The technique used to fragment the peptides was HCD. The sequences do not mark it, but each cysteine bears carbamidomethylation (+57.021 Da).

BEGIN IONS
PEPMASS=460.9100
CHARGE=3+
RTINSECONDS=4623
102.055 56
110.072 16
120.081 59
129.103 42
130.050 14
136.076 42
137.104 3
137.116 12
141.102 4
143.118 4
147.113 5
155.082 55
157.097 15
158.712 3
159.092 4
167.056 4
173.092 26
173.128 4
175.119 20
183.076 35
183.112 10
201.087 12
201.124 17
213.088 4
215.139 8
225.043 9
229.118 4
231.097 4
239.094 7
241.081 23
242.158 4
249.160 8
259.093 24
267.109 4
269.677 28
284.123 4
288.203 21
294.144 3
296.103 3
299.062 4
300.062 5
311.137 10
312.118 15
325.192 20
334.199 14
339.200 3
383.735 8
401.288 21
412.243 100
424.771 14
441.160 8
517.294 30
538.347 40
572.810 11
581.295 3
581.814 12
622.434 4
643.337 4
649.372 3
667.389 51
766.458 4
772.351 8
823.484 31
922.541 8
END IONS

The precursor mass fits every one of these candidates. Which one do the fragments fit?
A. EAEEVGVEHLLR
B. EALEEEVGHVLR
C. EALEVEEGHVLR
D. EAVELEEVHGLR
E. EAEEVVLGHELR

A, that is, EAEEVGVEHLLR.

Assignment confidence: 99%
Assigned peaks: 175.119 [y1], 288.203 [y2], 401.288 [y3], 538.347 [y4], 269.677 [y4^2+], 667.389 [y5], 334.199 [y5^2+], 766.458 [y6], 383.735 [y6^2+], 823.484 [y7], 412.243 [y7^2+], 922.541 [y8], 201.087 [b2], 649.372 [y5-18], 325.192 [y5-18^2+], 517.294 [y9-18^2+], 581.814 [y10-18^2+], 183.076 [b2-18], 312.118 [b3-18], 441.160 [b4-18], 102.055 [a1], 173.092 [a2], 129.103 [VG-28 internal], 157.097 [VG internal], 201.124 [EV-28 internal], 229.118 [EV internal], 231.097 [EE-28 internal], 241.081 [EE-18 internal], 259.093 [EE internal], 267.109 [EH internal], 110.072 [H immonium]